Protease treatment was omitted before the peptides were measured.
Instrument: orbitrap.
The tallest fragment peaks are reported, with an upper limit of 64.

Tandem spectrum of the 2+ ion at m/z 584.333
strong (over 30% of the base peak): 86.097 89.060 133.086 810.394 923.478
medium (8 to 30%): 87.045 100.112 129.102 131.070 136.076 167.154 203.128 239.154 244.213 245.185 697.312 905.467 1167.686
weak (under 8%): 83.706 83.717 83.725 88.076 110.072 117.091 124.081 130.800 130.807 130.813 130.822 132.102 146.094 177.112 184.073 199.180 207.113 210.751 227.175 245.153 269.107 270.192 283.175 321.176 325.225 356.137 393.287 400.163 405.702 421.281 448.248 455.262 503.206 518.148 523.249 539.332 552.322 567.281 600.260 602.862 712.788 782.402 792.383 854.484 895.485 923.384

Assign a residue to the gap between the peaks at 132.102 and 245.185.
gap=113.083; residue=leucine or isoleucine (L/I); residue mass=113.084

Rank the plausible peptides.
* MHSFPPLLLL | near certain

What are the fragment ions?
- 86.10: L/I immonium
- 110.07: H immonium
- 132.10: y1
- 227.18: y2-H2O
- 245.19: y2
- 269.11: b2
- 356.14: b3
- 405.70: b7 2+
- 421.28: PPLL internal
- 455.26: FPPL internal
- 503.21: b4
- 600.26: b5
- 697.31: b6
- 782.40: a7
- 792.38: b7-H2O
- 810.39: b7
- 895.49: a8
- 905.47: b8-H2O
- 923.48: b8

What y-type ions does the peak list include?
y1 and y2.